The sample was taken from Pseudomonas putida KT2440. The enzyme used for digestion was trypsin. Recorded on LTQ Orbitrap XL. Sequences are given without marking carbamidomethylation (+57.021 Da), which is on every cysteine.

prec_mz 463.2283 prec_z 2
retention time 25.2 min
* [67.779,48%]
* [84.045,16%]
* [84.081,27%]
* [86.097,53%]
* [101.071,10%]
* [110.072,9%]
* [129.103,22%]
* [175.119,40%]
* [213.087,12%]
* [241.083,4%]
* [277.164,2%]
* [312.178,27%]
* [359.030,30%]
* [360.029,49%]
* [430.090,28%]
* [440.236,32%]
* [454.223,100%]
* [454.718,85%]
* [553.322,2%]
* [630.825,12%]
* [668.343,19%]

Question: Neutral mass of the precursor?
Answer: Result 924.442 Da; calc: (m/z − 1.00728) × 2.

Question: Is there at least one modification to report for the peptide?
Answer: None.

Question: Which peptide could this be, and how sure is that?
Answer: QEDIQHR
Match confidence: very strong, 99%

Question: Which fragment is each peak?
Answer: imm E-H2O = 84.05, imm L/I = 86.10, a1 = 101.07, imm H = 110.07, y1 = 175.12, b2-NH3 = 241.08, y4++ = 277.16, y2 = 312.18, y3 = 440.24, prec-H2O++ = 454.22, prec-NH3++ = 454.72, y4 = 553.32, y5 = 668.34

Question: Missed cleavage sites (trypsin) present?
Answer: No.

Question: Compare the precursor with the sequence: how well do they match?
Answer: The expected m/z is 463.2279, making the error +0.8 ppm.